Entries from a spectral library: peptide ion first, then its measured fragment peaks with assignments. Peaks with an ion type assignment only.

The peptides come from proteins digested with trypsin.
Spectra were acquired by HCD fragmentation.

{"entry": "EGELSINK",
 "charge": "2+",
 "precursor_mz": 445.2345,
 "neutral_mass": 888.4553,
 "peak_list": [[129.10, 100, "y1-H2O"], [461.27, 88, "y4"], [261.16, 86, "y2"], [147.11, 46, "y1"], [169.06, 43, "b2-H2O"], [574.35, 32, "y5"], [130.09, 26, "y1-NH3"], [298.11, 24, "b3-H2O"], [374.24, 24, "y3"], [244.13, 23, "y2-NH3"], [187.07, 18, "b2"], [243.15, 13, "y2-H2O"], [760.41, 12, "y7"], [315.17, 9, "int SIN"], [159.08, 9, "a2"], [498.22, 7, "b5-H2O"], [300.16, 6, "int GEL"], [703.40, 6, "y6"]]}
Match probability: 99%

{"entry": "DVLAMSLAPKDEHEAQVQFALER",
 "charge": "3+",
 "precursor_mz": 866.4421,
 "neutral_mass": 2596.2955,
 "peak_list": [[110.07, 100, "H immonium"], [215.10, 91, "b2"], [898.96, 88, "y15²⁺"], [120.08, 70, "F immonium"], [187.11, 67, "a2"], [328.19, 67, "b3"], [175.12, 62, "y1"], [200.14, 60, "int QV-CO"], [399.23, 43, "b4"], [850.44, 40, "y14²⁺"], [934.47, 38, "y16²⁺"], [1034.53, 37, "y18²⁺"], [1061.58, 37, "y9"], [1135.58, 35, "y20²⁺"], [228.14, 34, "int QV"], [183.11, 34, "int SL-H2O"], [763.42, 29, "y6"], [1100.06, 28, "y19²⁺"], [226.16, 27, "int PK"], [1190.62, 26, "y10"], [862.48, 25, "y7"], [990.55, 22, "y8"], [201.12, 21, "int SL"], [635.36, 18, "y5"], [185.13, 18, "int LA"], [1327.68, 17, "y11"], [356.20, 17, "int QVQ"], [1796.90, 16, "y15"], [736.33, 15, "int PKDEHE"]]}
Match probability: 99%

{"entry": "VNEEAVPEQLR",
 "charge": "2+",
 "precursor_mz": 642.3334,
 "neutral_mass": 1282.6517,
 "peak_list": [[812.47, 100, "y7"], [741.43, 66, "y6"], [214.12, 62, "b2"], [941.51, 61, "y8"], [1070.55, 60, "y9"], [175.12, 52, "y1"], [244.09, 38, "int NE"], [444.17, 32, "int NEEA"], [343.16, 28, "b3"], [625.33, 26, "y5-NH3"], [373.14, 26, "int NEE"], [197.09, 24, "b2-NH3"], [416.26, 20, "y3"], [330.13, 16, "int EEA"], [173.09, 15, "int EA-CO"], [326.14, 14, "b3-NH3"], [455.18, 13, "b4-NH3"], [526.22, 12, "b5-NH3"], [186.12, 12, "a2"], [543.24, 11, "b5"], [226.08, 11, "int NE-H2O"], [1052.54, 10, "y9-H2O"], [216.10, 10, "int NE-CO"], [1053.52, 9, "y9-NH3"], [468.25, 9, "int PEQL"], [201.09, 9, "int EA"], [288.20, 9, "y2"], [158.09, 9, "y1-NH3"], [1184.59, 9, "y10"], [545.31, 9, "y4"], [259.09, 8, "int EE"], [321.68, 8, "y5²⁺"], [312.12, 8, "int EEA-H2O"]]}
Match probability: 99%